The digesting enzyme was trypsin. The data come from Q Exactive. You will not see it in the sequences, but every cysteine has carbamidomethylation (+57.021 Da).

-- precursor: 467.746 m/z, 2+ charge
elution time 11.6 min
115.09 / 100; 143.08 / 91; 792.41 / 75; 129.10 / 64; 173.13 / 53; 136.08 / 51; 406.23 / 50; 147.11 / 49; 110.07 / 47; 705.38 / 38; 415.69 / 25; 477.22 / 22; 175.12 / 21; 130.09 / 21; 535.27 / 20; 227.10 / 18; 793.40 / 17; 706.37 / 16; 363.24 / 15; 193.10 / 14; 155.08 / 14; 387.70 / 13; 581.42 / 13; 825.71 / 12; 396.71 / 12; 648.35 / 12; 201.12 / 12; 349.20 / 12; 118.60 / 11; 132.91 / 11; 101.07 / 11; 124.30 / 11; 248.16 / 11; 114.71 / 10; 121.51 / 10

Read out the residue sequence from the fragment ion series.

With a charge of 2+, the precursor at m/z 467.746 amounts to 933.477 Da as a neutral molecule.

With water plus a proton (19.018) as the starting point, the y ladder from the C-terminus reads:
y1 147.11: +128.09 = K
y2 248.16: +101.05 = T
y4 406.23: +158.07 = a gap that fits A + S, or G + T (order open)
y5 535.27: +129.04 = E
y6 648.35: +113.08 = L/I
y7 705.38: +57.03 = G
y8 792.41: +87.03 = S
Last y -> MH+ (whole peptide): 142.07 = perhaps A + A

Result: [gap 142.07]SGLE[gap 158.07]TK, incomplete where a mass is shown. Leu and Ile weigh the same, so both are written L.

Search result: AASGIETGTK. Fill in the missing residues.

142.07: AA, 142.074 by calculation
158.07: TG, 158.069 by calculation
Its calculated mass is 933.477 Da, and the precursor gives 933.477.

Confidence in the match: very strong
Peak annotations: y1 = 147.11 | y2 = 248.16 | y4 = 406.23 | y5 = 535.27 | y6 = 648.35 | y7 = 705.38 | y8 = 792.41 | y8^2 = 396.71 | b2 = 143.08 | y1-H2O = 129.10 | y1-NH3 = 130.09 | y8-H2O^2 = 387.70 | a2 = 115.09